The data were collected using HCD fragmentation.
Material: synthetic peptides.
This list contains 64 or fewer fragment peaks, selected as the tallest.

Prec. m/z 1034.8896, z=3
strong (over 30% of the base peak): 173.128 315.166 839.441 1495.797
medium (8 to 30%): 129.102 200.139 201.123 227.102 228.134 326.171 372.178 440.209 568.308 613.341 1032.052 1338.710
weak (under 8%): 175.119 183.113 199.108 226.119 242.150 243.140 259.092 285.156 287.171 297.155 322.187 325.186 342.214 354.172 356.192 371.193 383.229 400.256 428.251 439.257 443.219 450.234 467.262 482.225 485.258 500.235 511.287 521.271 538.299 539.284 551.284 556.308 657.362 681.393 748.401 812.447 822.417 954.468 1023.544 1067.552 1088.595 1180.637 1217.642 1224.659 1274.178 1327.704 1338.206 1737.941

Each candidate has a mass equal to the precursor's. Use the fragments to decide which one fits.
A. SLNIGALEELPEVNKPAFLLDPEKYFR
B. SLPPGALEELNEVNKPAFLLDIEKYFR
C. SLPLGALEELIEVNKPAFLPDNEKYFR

Choice A (SLNIGALEELPEVNKPAFLLDPEKYFR). Totals of matched b and y ions: 21 for A, 5 for B and 5 for C.

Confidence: high
Identified fragments:
mz,ion
173.13,a2
175.12,y1
183.11,b2-H2O
199.11,internal PE-CO
200.14,internal LN-CO
201.12,b2
227.10,internal PE
228.13,internal LN
242.15,internal IGA
259.09,internal EE
285.16,internal NIG
287.17,a3
297.16,b3-H2O
315.17,b3
322.19,y2
326.17,internal PEV
342.21,internal VNK
356.19,internal NIGA
371.19,internal GALE
372.18,internal LEE
400.26,a4
428.25,b4
439.26,internal LPEV
467.26,b5-H2O
485.26,internal LEEL
538.30,b6-H2O
539.28,b6-NH3
556.31,b6
568.31,internal PEVNK
613.34,y4
657.36,internal PAFLLD
748.40,y12(2+)
812.45,y13(2+)
822.42,y6-NH3
839.44,y6
954.47,y7
1023.54,b10-NH3
1032.05,y17(2+)
1067.55,y8
1088.60,y18(2+)
1180.64,y9
1217.64,y20(2+)
1274.18,y21(2+)
1327.70,y10
1338.21,y23(2+)
1338.71,y23(2+) M+1
1495.80,y12
1737.94,y14